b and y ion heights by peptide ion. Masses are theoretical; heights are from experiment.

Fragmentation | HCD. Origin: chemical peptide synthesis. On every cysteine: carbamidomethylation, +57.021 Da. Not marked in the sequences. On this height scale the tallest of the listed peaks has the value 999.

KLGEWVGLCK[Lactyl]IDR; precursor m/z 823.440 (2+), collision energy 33
1404.694 <371> = y11; 933.482 <296> = y7; 883.504 <125> = b8; 770.420 <78> = b7; 713.398 <381> = b6; 614.330 <311> = b5; 603.346 <160> = y4; 428.250 <483> = b4
403.230 <129> = y3; 299.208 <138> = b3; 290.146 <152> = y2; 242.186 <301> = b2; 175.119 <999> = y1

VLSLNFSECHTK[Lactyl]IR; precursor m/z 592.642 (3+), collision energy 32
1187.551 <8> = b10; 1015.499 <16> = y7; 890.462 <12> = b8; 761.419 <20> = b7; 744.861 <5> = b12²⁺; 726.426 <43> = y5; 674.387 <4> = b6; 589.367 <40> = y4
488.319 <83> = y3; 300.192 <51> = b3; 295.187 <8> = y4²⁺; 288.203 <65> = y2; 213.160 <999> = b2; 175.119 <268> = y1

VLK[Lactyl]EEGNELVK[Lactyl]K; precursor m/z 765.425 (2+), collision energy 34
1317.690 <336> = y10; 1117.573 <637> = y9; 988.531 <856> = y8; 859.488 <343> = y7; 659.348 <80> = y10²⁺; 559.381 <161> = y4; 446.297 <224> = y3; 413.276 <359> = b3
347.229 <999> = y2; 213.160 <124> = b2; 147.113 <465> = y1

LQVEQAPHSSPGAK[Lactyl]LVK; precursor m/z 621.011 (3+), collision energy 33
1263.706 <86> = y12; 1192.668 <739> = y11; 1095.616 <158> = y10; 958.557 <486> = y9; 874.471 <55> = y16²⁺; 871.525 <270> = y8; 857.960 <21> = b16²⁺; 810.441 <688> = y15²⁺
784.493 <524> = y7; 760.907 <247> = y14²⁺; 696.386 <115> = y13²⁺; 687.440 <35> = y6; 632.356 <145> = y12²⁺; 596.838 <594> = y11²⁺; 559.381 <75> = y4; 548.311 <280> = y10²⁺
470.261 <19> = b4; 392.750 <43> = y7²⁺; 359.265 <132> = y3; 341.218 <76> = b3; 246.181 <199> = y2; 242.150 <999> = b2; 147.113 <281> = y1